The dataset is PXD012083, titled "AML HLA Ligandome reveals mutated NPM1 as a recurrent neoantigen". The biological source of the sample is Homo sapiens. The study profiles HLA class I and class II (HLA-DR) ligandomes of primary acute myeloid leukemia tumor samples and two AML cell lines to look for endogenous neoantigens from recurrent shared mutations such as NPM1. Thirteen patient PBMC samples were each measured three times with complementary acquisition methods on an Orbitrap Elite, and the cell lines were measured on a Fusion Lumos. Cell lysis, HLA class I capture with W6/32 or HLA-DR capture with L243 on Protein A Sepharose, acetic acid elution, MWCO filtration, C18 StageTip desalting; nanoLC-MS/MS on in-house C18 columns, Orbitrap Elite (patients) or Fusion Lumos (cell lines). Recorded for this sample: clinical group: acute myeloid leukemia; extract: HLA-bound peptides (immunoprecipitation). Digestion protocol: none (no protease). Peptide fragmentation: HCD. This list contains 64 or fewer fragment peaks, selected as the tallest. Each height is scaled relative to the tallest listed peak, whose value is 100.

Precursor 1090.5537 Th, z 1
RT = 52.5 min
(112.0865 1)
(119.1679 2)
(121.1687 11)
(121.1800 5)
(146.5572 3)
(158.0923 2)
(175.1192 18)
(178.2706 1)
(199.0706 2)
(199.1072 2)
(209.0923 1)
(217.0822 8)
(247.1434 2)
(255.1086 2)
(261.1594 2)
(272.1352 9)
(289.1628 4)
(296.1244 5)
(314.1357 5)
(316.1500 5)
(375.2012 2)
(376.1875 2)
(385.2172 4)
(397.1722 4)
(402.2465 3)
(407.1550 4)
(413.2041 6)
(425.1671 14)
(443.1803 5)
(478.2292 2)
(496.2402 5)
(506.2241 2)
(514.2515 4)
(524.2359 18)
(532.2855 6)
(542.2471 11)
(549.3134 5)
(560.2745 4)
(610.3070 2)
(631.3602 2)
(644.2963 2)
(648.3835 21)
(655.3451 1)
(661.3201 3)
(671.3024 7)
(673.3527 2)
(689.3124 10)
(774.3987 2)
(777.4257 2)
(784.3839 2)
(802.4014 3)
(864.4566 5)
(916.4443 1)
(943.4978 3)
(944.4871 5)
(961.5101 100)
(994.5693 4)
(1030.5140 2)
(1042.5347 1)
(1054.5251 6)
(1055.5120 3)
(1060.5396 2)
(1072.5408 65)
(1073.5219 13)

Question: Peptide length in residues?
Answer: 9 residues long.

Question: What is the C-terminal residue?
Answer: Arginine, i.e. R.

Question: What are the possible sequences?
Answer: EPSEVFINR
Probability: 99%
Other possibilities: nothing close

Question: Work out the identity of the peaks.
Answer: 112.0865 = imm. R-NH3, 175.1192 = y1, 199.0706 = int. SE-H2O, 199.1072 = a2, 217.0822 = int. SE, 247.1434 = int. VF, 261.1594 = int. FI, 289.1628 = y2, 314.1357 = b3, 316.1500 = int. SEV, 375.2012 = int. FIN, 376.1875 = int. EVF, 402.2465 = y3, 413.2041 = int. PSEV, 425.1671 = b4-H2O, 443.1803 = b4, 514.2515 = a5, 524.2359 = b5-H2O, 532.2855 = y4-NH3, 542.2471 = b5, 549.3134 = y4, 560.2745 = int. PSEVF, 631.3602 = y5-NH3, 648.3835 = y5, 661.3201 = a6, 671.3024 = b6-H2O, 673.3527 = int. PSEVFI, 689.3124 = b6, 774.3987 = a7, 777.4257 = y6, 784.3839 = b7-H2O, 802.4014 = b7, 864.4566 = y7, 916.4443 = b8, 943.4978 = y8-H2O, 944.4871 = y8-NH3, 961.5101 = y8, 1072.5408 = precursor-H2O, 1073.5219 = precursor-NH3

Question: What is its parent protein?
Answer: Paraspeckle component 1 (PSPC1, Q8WXF1), residues 107 to 115.